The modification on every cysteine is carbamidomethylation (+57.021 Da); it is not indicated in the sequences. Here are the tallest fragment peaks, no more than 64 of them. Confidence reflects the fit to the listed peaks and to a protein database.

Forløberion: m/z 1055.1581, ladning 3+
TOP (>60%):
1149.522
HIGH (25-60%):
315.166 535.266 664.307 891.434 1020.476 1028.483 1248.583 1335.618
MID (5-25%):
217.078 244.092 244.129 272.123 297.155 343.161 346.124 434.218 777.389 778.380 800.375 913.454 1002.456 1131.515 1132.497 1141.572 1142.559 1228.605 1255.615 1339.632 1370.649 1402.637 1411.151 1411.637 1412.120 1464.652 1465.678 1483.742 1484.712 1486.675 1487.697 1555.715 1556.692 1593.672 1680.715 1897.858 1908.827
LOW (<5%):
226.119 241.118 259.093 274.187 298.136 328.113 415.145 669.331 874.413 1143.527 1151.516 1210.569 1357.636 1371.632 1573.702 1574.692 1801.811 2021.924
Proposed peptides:
* AN(deam)GVPLFSSHMIDLSEESVEENIETCVR | 95%
PTMs: deamidation on N2
Molecular formula: C133H211N35O50S2
Calculated monoisotopic mass: 3162.4485 Da
Precursor error: +1.2 ppm
Share of listed intensity explained: 70%
Bonds covered: 17 of 27
Taxon: Sordaria macrospora
Order not shown by the fragments: A1-G3, P5-M11, S15-E16, V27-R28
Annotation: 244.09 b3, 259.09 int EE, 272.12 int N(deam)GV, 274.19 y2, 315.17 a4, 328.11 int SEE-H2O, 343.16 b4, 346.12 int SEE, 434.22 y3, 535.27 y4, 664.31 y5, 669.33 int PLFSSH, 777.39 y6, 891.43 y7, 1002.46 y8-H2O, 1020.48 y8, 1131.52 y9-H2O, 1132.50 y9-NH3, 1149.52 y9, 1248.58 y10, 1255.62 b12, 1335.62 y11, 1370.65 b13, 1402.64 y24-NH3²⁺, 1411.15 y24²⁺, 1464.65 y12, 1486.68 b27-NH3²⁺, 1680.72 y14, 1897.86 b18-H2O, 1908.83 y16, 2021.92 y17

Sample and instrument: Organism(s): Sordaria macrospora. Cleaved with trypsin.